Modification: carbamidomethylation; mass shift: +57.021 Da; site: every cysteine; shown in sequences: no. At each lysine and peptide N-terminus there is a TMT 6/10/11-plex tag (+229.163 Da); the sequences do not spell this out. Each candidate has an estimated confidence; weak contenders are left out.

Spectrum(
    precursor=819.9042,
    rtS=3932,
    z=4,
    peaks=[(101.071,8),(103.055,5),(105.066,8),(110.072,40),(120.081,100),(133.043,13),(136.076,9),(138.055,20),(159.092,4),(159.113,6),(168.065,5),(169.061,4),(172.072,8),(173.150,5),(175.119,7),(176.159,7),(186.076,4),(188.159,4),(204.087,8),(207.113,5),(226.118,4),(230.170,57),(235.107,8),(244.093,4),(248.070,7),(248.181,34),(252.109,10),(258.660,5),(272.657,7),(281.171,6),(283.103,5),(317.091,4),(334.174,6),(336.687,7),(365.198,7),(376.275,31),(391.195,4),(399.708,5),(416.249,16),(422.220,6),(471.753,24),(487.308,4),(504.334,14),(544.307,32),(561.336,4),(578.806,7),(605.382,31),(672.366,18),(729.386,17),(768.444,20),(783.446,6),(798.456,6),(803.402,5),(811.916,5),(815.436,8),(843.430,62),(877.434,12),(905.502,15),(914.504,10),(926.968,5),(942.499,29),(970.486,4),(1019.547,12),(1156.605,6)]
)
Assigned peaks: 376.275 y1, 504.334 y2, 605.382 y3, 768.444 y4, 905.502 y5, 1019.547 y6, 1156.605 y7, 578.806 y7++, 877.434 y12++, 926.968 y13++, 970.486 y14++, 416.249 b1, 544.307 b2, 672.366 b3, 729.386 b4, 843.430 b5, 942.499 b6, 487.308 y2-NH3, 815.436 a5, 914.504 a6, 172.072 int GN, 207.113 int FS-CO, 235.107 int FS, 248.070 int SC, 252.109 int HN, 334.174 int VFS, 101.071 imm(Q), 110.072 imm(H), 120.081 imm(F), 133.043 imm(C(cam)), 136.076 imm(Y), 159.092 imm(W), 230.170 whole tag
Candidates, best first:
1) WQQGNVFSCSVM(ox)HEALHNHYTQK via the M+1 peak [0.90]
Monoisotopic mass: 3274.5806 Da
Intensity explained: 73%
Measured neutral mass: 3275.588 Da (M+1 peak)
Residues whose order the peaks leave open: F7-C9, M12-L16

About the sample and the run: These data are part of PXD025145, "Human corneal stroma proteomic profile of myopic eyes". The sample material stems from Homo sapiens. Sample details: run type: fraction series; material: corneal stroma tissue (surgical lenticule); clinical group: myopia; tmt channels: low myopia (3 pools) and high myopia (3 pools); fraction: fraction 14. Protein cleavage by trypsin. Instrument: Q Exactive, HCD.